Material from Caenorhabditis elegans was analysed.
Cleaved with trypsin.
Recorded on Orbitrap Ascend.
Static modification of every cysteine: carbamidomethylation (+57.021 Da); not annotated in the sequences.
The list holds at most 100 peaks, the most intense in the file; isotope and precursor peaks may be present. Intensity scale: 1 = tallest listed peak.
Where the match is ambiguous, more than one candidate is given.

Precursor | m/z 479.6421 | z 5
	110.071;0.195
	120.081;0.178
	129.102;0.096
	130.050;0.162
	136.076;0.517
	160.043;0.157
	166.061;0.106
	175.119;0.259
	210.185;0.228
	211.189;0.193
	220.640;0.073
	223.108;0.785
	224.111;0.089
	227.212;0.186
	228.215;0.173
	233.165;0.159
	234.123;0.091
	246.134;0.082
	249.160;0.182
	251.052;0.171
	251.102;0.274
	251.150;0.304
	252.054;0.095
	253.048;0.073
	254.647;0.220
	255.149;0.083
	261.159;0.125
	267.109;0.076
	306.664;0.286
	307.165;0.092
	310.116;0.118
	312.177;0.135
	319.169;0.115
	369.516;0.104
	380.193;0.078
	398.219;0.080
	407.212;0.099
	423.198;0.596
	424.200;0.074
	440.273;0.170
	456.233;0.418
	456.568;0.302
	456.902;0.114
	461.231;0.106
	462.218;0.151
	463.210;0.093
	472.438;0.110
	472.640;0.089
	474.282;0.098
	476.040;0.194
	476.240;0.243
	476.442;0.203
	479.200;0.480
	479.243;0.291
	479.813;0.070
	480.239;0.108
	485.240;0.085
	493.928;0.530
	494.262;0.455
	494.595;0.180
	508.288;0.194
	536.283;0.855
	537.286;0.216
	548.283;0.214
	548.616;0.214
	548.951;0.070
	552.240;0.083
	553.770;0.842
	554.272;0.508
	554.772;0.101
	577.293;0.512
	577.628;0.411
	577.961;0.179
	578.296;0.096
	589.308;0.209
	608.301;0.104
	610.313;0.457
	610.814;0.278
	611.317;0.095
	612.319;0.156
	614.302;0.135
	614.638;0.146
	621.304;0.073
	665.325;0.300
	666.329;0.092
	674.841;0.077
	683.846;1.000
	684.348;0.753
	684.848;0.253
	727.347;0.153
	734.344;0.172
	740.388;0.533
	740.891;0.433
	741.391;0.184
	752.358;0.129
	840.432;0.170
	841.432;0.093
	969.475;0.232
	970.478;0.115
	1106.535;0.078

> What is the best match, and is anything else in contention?
1. IHGDLESYIFLHELDGDKHR | very strong, 99%

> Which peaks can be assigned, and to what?
110.071: imm H | 120.081: imm F | 136.076: imm Y | 175.119: y_1 | 220.640: y_3 2+ | 223.108: int(SY-CO) | 224.111: int(SY-CO) isotope | 233.165: int(IF-CO) | 251.102: int(SY) | 251.150: b_2 | 261.159: int(IF) | 267.109: int(HE) | 306.664: y_5 2+ | 307.165: y_5 2+ isotope | 310.116: int(HGD) | 312.177: y_2 | 369.516: y_9 3+ | 380.193: int(LHE) | 398.219: int(FLH) | 407.212: y_10 3+ | 423.198: b_4 | 424.200: b_4 isotope | 440.273: y_3 | 456.233: y_11 3+ | 456.568: y_11 3+ isotope | 456.902: y_11 3+ 2nd isotope | 476.040: precursor-H2O 5+ | 476.240: precursor-NH3 5+ | 476.442: precursor-NH3 5+ isotope | 485.240: y_8 2+ | 493.928: y_12 3+ | 494.262: y_12 3+ isotope | 494.595: y_12 3+ 2nd isotope | 508.288: a_5 | 536.283: b_5 | 537.286: y_4-H2O | 548.283: y_13 3+ | 548.616: y_13 3+ isotope | 548.951: y_13 3+ 2nd isotope | 553.770: y_9 2+ | 554.272: y_9 2+ isotope | 554.772: y_9 2+ 2nd isotope | 577.293: y_14 3+ | 577.628: y_14 3+ isotope | 577.961: y_14 3+ 2nd isotope | 578.296: y_14 3+ 3rd isotope | 610.313: y_10 2+ | 610.814: y_10 2+ isotope | 611.317: y_10 2+ 2nd isotope | 612.319: y_5 | 665.325: b_6 | 666.329: b_6 isotope | 674.841: y_11-H2O 2+ | 683.846: y_11 2+ | 684.348: y_11 2+ isotope | 684.848: y_11 2+ 2nd isotope | 727.347: y_6 | 734.344: b_7-H2O | 740.388: y_12 2+ | 740.891: y_12 2+ isotope | 741.391: y_12 2+ 2nd isotope | 752.358: b_7 | 840.432: y_7 | 841.432: y_7 isotope | 969.475: y_8 | 970.478: y_8 isotope | 1106.535: y_9

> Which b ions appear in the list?
b2, b4, b5, b6 and b7.

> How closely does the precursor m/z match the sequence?
The error is -1.0 ppm, given a calculated m/z of 479.6426.

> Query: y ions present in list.
y1, y2, y3, y5, y6, y7, y8, y9, y10, y11, y12, y13 and y14.